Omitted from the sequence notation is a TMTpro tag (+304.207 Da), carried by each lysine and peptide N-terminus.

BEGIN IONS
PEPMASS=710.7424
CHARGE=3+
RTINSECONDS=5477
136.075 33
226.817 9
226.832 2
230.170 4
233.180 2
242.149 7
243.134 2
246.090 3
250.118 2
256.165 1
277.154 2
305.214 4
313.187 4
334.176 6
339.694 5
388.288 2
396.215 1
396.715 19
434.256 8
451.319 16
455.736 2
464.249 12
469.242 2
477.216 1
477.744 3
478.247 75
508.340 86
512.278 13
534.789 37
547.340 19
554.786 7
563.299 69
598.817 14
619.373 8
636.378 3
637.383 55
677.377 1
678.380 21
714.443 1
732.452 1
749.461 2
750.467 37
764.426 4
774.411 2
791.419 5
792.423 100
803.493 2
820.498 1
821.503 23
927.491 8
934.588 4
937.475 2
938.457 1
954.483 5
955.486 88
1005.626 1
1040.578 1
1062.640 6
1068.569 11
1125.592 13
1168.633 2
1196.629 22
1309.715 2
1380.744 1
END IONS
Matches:
* EIMNYIGALALEGK (confidence 0.99)
Monoisotopic mass: 2129.2052 Da
Mass error: +0.1 ppm
Explained intensity: 67%
Protein's organism: Bdellovibrio bacteriovorus
Precursor neutral mass: 2129.205 Da
Residues the ladder does not order: none
Assigned peaks:
451.319 → y1
508.340 → y2
637.383 → y3
750.467 → y4
821.503 → y5
934.588 → y6
1005.626 → y7
1062.640 → y8
434.256 → b1
547.340 → b2
678.380 → b3
792.423 → b4
955.486 → b5
1068.569 → b6
1125.592 → b7
1196.629 → b8
1309.715 → b9
1380.744 → b10
619.373 → y3-H2O
732.452 → y4-H2O
803.493 → y5-H2O
774.411 → b4-H2O
937.475 → b5-H2O
938.457 → b5-NH3
764.426 → a4
927.491 → a5
1040.578 → a6
1168.633 → a8
242.149 → internal IGA
243.134 → internal LE
246.090 → internal MN
256.165 → internal ALA
277.154 → internal YI
313.187 → internal GALA
334.176 → internal YIG
136.075 → Imm-Y
305.214 → intact tag

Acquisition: The sample derives from Bdellovibrio bacteriovorus HD100. Sample conditions: strain: HD100 and K-12 MG1655; material: cell pellet; genotype: wild type; medium: Ca/HEPES buffer. The peptides result from digestion with trypsin. Source instrument: Orbitrap Fusion Lumos.